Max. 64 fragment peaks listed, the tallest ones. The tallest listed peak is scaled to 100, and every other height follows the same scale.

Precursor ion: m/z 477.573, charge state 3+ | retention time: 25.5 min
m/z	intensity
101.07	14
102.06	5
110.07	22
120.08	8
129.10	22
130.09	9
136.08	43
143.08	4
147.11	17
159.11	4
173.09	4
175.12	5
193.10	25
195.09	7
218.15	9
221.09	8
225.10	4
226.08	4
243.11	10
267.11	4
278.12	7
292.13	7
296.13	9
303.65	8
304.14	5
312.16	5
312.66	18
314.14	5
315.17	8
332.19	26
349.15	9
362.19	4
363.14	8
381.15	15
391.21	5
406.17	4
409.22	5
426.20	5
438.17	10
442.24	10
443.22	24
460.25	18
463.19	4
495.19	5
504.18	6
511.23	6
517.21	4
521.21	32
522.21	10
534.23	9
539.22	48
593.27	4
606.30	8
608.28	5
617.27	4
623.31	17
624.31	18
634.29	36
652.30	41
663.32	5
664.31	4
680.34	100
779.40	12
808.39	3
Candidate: NEHGTIVGYQNAK 99%
PTMs: none; Chemical formula: C61H95N19O21; Theoretical neutral mass: 1429.6950 Da; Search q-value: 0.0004; Protein match: Glutamate dehydrogenase, mitochondrial (Gdh, P54385); Position in protein: 344-356; Protein's organism: Drosophila melanogaster; Residues the ladder does not order: N1-H3
Peak annotations: y(1) (147.11), y(2) (218.15), y(3) (332.19), y(4) (460.25), y(5) (623.31), y(5)^2 (312.16), y(6) (680.34), y(7) (779.40), b(3) (381.15), b(4) (438.17), b(5) (539.22), b(6) (652.30), b(8) (808.39), y(1)-H2O (129.10), y(1)-NH3 (130.09), y(3)-NH3 (315.17), y(4)-H2O (442.24), y(4)-NH3 (443.22), b(2)-H2O (226.08), b(3)-H2O (363.14), b(5)-H2O (521.21), b(6)-H2O (634.29), a(5) (511.23), a(6) (624.31), int(GY-CO) (193.10), int(HG) (195.09), int(GY) (221.09), int(QN) (243.11), int(EH) (267.11), int(HGT-H2O) (278.12), int(YQ) (292.13), int(HGT) (296.13), int(QNA) (314.14), int(GYQ) (349.15), int(YQN) (406.17), int(HGTI) (409.22), int(GYQN) (463.19), immonium Q (101.07), immonium E (102.06), immonium H (110.07), immonium Y (136.08)

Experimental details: Species of origin: Drosophila melanogaster. Digestion enzyme: trypsin. The fragmentation method was HCD, and the measurements were made on Q Exactive.